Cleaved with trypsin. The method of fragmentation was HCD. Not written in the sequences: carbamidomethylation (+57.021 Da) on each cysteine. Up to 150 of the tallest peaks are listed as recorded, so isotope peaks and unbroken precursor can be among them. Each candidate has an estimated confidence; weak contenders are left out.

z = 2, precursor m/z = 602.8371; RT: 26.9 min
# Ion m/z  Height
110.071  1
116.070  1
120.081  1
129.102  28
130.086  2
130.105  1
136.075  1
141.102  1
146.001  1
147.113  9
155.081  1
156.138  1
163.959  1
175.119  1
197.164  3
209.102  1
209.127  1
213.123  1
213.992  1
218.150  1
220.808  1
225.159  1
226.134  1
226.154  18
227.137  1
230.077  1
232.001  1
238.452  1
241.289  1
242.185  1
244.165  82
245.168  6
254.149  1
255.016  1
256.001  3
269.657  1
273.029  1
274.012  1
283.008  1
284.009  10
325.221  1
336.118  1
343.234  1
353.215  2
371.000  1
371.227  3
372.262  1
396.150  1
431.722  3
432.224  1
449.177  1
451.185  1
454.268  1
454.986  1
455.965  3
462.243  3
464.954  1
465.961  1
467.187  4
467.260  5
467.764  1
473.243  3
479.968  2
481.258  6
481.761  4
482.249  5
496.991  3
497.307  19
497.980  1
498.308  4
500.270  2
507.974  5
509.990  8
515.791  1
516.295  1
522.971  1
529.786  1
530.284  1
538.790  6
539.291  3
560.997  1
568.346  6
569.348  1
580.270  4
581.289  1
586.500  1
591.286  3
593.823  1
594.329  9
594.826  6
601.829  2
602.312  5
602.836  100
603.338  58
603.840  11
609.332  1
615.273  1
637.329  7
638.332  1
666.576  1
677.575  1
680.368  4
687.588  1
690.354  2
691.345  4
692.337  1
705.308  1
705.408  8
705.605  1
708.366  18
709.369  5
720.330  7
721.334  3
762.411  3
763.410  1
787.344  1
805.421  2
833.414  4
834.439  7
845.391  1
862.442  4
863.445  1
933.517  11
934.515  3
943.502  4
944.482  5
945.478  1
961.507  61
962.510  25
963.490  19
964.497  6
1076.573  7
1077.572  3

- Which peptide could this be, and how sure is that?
  KIEEHAPGVPK (0.99)

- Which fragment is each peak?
  Imm-H at 110.071 | y1-H2O at 129.102 | y1-NH3 at 130.086 | y1-H2O isotope at 130.105 | y1 at 147.113 | int(PG) at 155.081 | int(HA) at 209.102 | b2-NH3 at 225.159 | y2-H2O at 226.154 | b2 at 242.185 | y2 at 244.165 | y2 isotope at 245.168 | int(PGV) at 254.149 | y3-H2O at 325.221 | y3 at 343.234 | b3-H2O at 353.215 | b3 at 371.227 | int(EEH) at 396.150 | b8++ at 431.722 | b8++ isotope at 432.224 | int(EEHA) at 467.187 | y9-H2O++ at 473.243 | b9++ at 481.258 | b9++ isotope at 481.761 | y9++ at 482.249 | y5 at 497.307 | y5 isotope at 498.308 | b4 at 500.270 | b10++ at 529.786 | b10++ isotope at 530.284 | y10++ at 538.790 | y10++ isotope at 539.291 | y6 at 568.346 | y6 isotope at 569.348 | p-H2O++ at 593.823 | p-NH3++ at 594.329 | p-NH3++ isotope at 594.826 | p++ at 602.836 | p++ isotope at 603.338 | p++ 2nd isotope at 603.840 | a5 at 609.332 | b5 at 637.329 | b5 isotope at 638.332 | a6 at 680.368 | b6-H2O at 690.354 | b6-NH3 at 691.345 | y7 at 705.408 | b6 at 708.366 | b6 isotope at 709.369 | b7 at 805.421 | y8 at 834.439 | b8 at 862.442 | b8 isotope at 863.445 | a9 at 933.517 | a9 isotope at 934.515 | b9-H2O at 943.502 | b9-NH3 at 944.482 | b9-NH3 isotope at 945.478 | b9 at 961.507 | b9 isotope at 962.510 | y9 at 963.490 | y9 isotope at 964.497 | y10 at 1076.573 | y10 isotope at 1077.572

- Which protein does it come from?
  Ras-related protein Rab-40A (RAB40A, Q8WXH6), residues 111 to 121; it is shared, with other genes numbering 1.

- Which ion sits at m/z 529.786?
  Peak at m/z 529.786, assigned b10++: the first 10 residues (KIEEHAPGVP), charge 2+.

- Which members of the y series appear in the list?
  y1, y2, y3, y5, y6, y7, y8, y9 and y10.